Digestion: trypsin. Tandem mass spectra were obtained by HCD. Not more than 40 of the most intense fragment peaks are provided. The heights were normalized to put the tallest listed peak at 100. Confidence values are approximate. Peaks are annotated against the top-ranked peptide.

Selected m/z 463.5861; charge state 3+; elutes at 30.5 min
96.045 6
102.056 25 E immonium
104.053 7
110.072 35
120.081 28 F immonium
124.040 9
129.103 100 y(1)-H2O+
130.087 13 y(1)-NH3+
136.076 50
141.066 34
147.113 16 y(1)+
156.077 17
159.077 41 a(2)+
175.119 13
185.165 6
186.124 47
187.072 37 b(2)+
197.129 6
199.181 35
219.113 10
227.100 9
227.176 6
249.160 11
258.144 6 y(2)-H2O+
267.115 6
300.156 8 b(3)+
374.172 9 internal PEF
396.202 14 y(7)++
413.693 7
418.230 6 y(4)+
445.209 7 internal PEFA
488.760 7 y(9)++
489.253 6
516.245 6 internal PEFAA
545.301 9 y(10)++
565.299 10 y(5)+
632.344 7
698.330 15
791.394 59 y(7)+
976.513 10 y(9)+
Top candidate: GELIGKPEFAAEK 99%
Cleavages seen: 7 of 12; Precursor neutral mass: 1387.736 Da; Residues the ladder does not order: G1-E2, G5-K6, P7-E8, A10-E12